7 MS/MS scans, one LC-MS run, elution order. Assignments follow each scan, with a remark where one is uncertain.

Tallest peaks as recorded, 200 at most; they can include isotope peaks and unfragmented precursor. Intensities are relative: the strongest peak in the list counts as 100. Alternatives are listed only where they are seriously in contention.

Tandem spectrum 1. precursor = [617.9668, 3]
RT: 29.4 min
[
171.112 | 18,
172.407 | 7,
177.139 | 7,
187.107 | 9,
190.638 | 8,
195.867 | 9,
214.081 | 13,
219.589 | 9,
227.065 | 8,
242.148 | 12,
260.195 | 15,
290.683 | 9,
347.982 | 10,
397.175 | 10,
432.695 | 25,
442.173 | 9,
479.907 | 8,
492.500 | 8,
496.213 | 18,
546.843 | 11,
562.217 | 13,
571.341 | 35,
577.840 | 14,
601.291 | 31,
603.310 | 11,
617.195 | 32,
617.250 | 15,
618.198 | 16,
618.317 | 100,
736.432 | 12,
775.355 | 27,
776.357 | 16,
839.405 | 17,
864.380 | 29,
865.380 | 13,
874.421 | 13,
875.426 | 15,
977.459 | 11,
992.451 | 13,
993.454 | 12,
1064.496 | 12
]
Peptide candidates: {"HSDGVPAEALVSSPEAER isolated at M+1": "90%"}
Molecular formula: C77H123N23O30 | Monoisotopic mass: 1849.8806 Da
Ion assignments:
y5+	601.29
y7+	775.36
y8+	874.42
b5+	496.21
b8++	397.18
b9+	864.38
b9++	432.70
b10+	977.46
y7+ iso1	776.36
b9+ iso1	865.38
y8+ iso1	875.43

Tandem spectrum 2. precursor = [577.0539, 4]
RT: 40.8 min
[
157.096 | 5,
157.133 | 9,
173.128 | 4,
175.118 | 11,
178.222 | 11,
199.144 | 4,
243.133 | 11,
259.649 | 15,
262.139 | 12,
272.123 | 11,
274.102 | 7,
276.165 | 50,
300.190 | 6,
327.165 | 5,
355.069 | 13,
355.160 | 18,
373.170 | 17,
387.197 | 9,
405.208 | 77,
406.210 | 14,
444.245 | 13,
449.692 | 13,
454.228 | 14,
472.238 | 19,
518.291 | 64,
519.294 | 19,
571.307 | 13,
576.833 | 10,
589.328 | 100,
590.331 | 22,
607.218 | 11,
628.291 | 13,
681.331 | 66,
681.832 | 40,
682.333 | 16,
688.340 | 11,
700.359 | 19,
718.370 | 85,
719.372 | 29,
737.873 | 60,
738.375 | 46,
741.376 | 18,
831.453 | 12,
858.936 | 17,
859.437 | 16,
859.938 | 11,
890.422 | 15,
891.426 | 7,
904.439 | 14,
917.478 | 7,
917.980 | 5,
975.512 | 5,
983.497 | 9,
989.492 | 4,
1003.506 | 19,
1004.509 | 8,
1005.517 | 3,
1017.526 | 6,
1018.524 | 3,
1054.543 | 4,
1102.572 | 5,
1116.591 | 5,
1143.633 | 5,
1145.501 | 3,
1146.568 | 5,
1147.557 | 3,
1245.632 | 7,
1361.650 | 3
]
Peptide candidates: {"VGDTVVYPH(+57.02)HGAALIEAIETR": "35%", "VGDTVVYPHH(+57.02)GAALIEAIETR": "35%"}
The peaks do not settle the modification site.
Ion assignments (top candidate):
y1+	175.12
y2+	276.17
y3+	405.21
y4+	518.29
y4++	259.65
y5+	589.33
y6+	718.37
y7+	831.45
y11+	1143.63
y16++	917.48
b2+	157.10
b3+	272.12
b4+	373.17
b5+	472.24
b6+	571.31
b13+	1361.65
b13++	681.33
b14++	737.87
b16++	858.94
y3-H2O+	387.20
y6-H2O+	700.36
b4-H2O+	355.16
b5-H2O+	454.23
a5+	444.25
int VV	199.14
int IE	243.13
int GDT	274.10
int TVV	300.19
int PH(+57.02)HGAA	628.29
y3+ iso1	406.21
y4+ iso1	519.29
y5+ iso1	590.33
b13++ iso1	681.83
b13++ iso2	682.33
y6+ iso1	719.37
b14++ iso1	738.38
b16++ iso1	859.44
b16++ iso2	859.94
y16++ iso1	917.98

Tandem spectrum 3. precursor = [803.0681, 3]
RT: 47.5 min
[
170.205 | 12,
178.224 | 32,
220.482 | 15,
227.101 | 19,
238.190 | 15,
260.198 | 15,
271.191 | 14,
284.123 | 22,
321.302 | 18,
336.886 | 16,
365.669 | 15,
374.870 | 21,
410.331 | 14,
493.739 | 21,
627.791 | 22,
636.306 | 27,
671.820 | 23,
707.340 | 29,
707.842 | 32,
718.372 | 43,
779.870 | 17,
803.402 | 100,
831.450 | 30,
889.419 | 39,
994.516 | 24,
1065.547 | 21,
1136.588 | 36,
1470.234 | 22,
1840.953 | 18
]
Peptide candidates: {"QC(+57.02)QQLQTAIAEAEQRGELALK + a sodium ion in place of a proton (+21.982 Da) (site open)": "35%"}
Ion assignments:
y2+	260.20
y9+	1065.55
y10+	1136.59
b15++	889.42

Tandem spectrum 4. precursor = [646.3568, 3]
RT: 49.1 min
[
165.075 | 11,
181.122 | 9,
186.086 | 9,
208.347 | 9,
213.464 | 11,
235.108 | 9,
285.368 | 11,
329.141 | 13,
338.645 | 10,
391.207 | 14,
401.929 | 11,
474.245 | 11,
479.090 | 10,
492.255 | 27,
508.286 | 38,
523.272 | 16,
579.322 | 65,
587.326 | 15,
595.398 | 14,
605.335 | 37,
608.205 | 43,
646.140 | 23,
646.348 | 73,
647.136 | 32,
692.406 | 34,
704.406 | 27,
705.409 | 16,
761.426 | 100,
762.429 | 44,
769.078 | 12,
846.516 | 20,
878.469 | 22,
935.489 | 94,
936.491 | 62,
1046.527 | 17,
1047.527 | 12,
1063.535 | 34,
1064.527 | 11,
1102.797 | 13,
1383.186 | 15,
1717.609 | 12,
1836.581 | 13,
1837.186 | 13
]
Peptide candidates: {"(+26.02)-IHNTLVGIQGGEIAAVYR": "90%"}
Monoisotopic mass: 1936.0530 Da | Error: -2.3 ppm
Ion assignments:
y4+	508.29
y5+	579.32
y6+	692.41
y8+	878.47
y9+	935.49
b3+	391.21
b4+	492.26
b5+	605.34
b6+	704.41
b7+	761.43
y10-NH3+	1046.53
y10-H2O++	523.27
b4-H2O+	474.25
b5-H2O+	587.33
int QG	186.09
b6+ iso1	705.41
b7+ iso1	762.43
y9+ iso1	936.49
y10-NH3+ iso1	1047.53

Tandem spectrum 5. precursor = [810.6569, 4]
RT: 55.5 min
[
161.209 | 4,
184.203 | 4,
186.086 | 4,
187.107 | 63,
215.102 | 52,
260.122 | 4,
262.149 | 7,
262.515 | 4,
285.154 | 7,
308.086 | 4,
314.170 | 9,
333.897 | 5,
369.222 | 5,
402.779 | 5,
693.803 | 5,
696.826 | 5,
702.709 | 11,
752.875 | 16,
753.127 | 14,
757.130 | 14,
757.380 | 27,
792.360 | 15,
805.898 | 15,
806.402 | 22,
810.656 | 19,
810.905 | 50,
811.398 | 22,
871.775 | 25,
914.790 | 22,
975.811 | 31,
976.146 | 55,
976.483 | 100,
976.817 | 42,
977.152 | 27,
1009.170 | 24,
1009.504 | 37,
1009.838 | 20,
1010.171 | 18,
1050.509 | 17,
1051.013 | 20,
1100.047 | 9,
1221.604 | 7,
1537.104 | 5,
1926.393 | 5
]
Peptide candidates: {"DVVGQEGLDKVFQVLRAPHTEEPTNW(+31.99)SR": "35%"}
Ion assignments:
y2+	262.15
y6+	792.36
y17++	1050.51
y18++	1100.05
y20++	1221.60
y26+++	1009.17
y26++++	757.13
b2+	215.10
b3+	314.17
a2+	187.11
precursor-NH3++++	806.40
precursor++++	810.66
int GQ	186.09
int VGQ	285.15
y26++++ iso1	757.38
precursor++++ iso1	810.91
y26+++ iso1	1009.50
y26+++ iso2	1009.84
y26+++ iso3	1010.17
y17++ iso1	1051.01

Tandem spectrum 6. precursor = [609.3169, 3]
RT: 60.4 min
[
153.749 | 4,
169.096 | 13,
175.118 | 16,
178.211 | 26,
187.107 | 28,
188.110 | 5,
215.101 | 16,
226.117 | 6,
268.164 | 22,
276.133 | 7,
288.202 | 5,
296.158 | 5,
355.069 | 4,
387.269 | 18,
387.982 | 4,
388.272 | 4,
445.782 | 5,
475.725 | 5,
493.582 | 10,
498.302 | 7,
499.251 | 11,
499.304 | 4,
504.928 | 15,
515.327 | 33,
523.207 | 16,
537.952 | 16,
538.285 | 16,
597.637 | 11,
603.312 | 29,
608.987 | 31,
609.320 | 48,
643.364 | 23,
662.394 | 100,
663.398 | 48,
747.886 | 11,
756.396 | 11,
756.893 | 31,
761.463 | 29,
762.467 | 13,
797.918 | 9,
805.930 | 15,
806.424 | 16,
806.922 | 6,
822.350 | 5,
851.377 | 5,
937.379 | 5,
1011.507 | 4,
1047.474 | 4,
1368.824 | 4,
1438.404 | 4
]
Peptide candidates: {"DVVGQEGLDKVFQVLR plus an aluminium ion in place of three protons (+23.958 Da), site not determined": "90%"}
Ion assignments:
y1+	175.12
y2+	288.20
y3+	387.27
y4+	515.33
y5+	662.39
y6+	761.46
y13++	756.89
y13+++	504.93
y14+++	537.95
b2+	215.10
b5+	499.25
b8+	822.35
b9+	937.38
y4-NH3+	498.30
y13-H2O++	747.89
b3-H2O+	296.16
a2+	187.11
precursor-H2O+++	603.31
int FQ	276.13
a2+ iso1	188.11
y3+ iso1	388.27
y4-NH3+ iso1	499.30
y14+++ iso1	538.29
y5+ iso1	663.40
y6+ iso1	762.47

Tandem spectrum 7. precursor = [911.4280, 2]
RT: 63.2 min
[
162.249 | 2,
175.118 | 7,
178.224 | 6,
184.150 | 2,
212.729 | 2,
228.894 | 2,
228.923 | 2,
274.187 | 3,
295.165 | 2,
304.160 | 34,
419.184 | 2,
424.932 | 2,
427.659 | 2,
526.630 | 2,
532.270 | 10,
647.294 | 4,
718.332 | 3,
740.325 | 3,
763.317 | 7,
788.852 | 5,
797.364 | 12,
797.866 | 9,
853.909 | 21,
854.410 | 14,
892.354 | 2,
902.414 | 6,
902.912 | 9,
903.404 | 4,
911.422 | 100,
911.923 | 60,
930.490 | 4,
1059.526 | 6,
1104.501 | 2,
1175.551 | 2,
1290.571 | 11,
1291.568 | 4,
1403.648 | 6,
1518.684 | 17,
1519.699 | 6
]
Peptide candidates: unidentified

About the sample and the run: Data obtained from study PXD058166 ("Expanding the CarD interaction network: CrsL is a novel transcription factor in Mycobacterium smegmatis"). The specimen is from Mycolicibacterium smegmatis. Anti-FLAG M2 resin immunoprecipitation from lysates, elution with 3x FLAG peptide, tryptic digestion; nanoLC on Acclaim PepMap100 50 cm column coupled to Orbitrap Fusion Lumos, label-free. The protease used was trypsin. Instrument: Orbitrap Fusion Lumos; fragmentation: HCD.